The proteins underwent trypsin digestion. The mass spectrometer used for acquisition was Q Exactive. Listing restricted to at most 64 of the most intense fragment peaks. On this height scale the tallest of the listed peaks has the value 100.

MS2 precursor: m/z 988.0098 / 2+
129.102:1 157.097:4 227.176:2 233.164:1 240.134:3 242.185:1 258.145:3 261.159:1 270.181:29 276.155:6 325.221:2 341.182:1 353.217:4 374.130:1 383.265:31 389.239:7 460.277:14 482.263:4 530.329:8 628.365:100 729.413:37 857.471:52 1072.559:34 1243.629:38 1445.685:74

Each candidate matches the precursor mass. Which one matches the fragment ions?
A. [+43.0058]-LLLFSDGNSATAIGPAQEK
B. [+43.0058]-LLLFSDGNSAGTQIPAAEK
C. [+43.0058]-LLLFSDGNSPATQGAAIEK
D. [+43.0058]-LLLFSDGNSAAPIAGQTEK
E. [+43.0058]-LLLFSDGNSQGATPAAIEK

The peptide is [+43.0058]-LLLFSDGNSQGATPAAIEK (E). Ion matches (b and y): 8 for A, 10 for B, 10 for C, 8 for D and 13 for E.

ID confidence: 0.85
Ions assigned: 276.155 y2, 389.239 y3, 460.277 y4, 628.365 y6, 729.413 y7, 857.471 y9, 1072.559 y11, 1243.629 y13, 1445.685 y15, 157.097 b1, 270.181 b2, 383.265 b3, 530.329 b4, 258.145 y2-H2O, 129.102 a1, 242.185 a2, 227.176 LL internal, 233.164 LF-CO internal, 240.134 PAA internal, 261.159 LF internal, 341.182 ATPA internal, 353.217 PAAI internal, 374.130 SDGN internal, 482.263 PAAIE internal